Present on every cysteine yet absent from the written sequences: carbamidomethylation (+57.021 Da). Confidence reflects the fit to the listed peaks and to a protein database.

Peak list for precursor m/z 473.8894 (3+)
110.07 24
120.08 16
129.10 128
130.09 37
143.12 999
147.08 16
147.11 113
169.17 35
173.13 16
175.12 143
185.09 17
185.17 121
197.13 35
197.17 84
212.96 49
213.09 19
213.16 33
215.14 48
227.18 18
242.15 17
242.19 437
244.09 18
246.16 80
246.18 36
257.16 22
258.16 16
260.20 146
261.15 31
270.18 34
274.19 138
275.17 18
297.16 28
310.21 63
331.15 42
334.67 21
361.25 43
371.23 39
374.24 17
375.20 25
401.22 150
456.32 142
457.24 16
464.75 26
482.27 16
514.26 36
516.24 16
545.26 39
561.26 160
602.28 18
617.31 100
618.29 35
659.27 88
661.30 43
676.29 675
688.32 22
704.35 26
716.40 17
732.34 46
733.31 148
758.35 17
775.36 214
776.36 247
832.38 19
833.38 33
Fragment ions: y(1) at 175.12; b(5)²⁺ at 331.15; y(3) at 401.22; b(4) at 514.26; y(4) at 516.24; b(5) at 661.30; y(6) at 688.32; b(6) at 732.34
Likeliest peptide: IRDEM[Oxidation]AATDPER (strong, 90%)
Calculated mass: 1418.6460 Da | Mass error: +0.3 ppm | Cleavages seen: 6 of 11 | Order taken from the database: I1-E4, A7-T8, P10-E11

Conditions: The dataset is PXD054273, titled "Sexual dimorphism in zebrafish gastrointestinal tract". The sample comes from Danio rerio. Sample details: material: gastrointestinal tract. For digestion, trypsin was used. Acquired on Q Exactive HF with HCD.